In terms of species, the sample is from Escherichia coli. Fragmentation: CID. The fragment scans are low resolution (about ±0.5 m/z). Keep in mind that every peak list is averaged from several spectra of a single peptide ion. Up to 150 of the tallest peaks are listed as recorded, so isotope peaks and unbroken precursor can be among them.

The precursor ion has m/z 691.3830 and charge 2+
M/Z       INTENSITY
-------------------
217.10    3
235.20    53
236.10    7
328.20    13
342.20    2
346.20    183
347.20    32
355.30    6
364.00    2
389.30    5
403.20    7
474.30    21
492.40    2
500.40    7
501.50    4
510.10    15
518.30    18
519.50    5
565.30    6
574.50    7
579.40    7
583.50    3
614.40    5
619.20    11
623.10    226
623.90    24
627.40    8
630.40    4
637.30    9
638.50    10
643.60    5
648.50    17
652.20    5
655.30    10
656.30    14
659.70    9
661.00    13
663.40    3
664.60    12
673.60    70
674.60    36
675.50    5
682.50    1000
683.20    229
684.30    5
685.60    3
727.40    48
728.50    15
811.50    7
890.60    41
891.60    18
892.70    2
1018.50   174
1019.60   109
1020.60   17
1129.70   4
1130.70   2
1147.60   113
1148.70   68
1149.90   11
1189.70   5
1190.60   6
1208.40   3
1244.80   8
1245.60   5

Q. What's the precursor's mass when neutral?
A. Using (m/z − 1.00728) × 2, the mass is 1380.751 Da.

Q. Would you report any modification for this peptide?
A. None.

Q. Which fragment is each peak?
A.
727.40: y6
890.60: y7 +Y
1018.50: y8 +K
1147.60: y9 +E
623.10: y10 2+ +P
235.20: b2 +HP
346.20: b3-H2O
474.30: b4-H2O
682.50: precursor-H2O 2+
683.20: precursor-NH3 2+
728.50: y6 iso1
891.60: y7 iso1
1019.60: y8 iso1
1148.70: y9 iso1

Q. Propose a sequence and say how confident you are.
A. HPEKYPQLTIR
Assignment confidence: 99%
Next best: none

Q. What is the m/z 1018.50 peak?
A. m/z: 1018.50 | Ion: y8 | Description: the last 8 residues (KYPQLTIR), charge 1+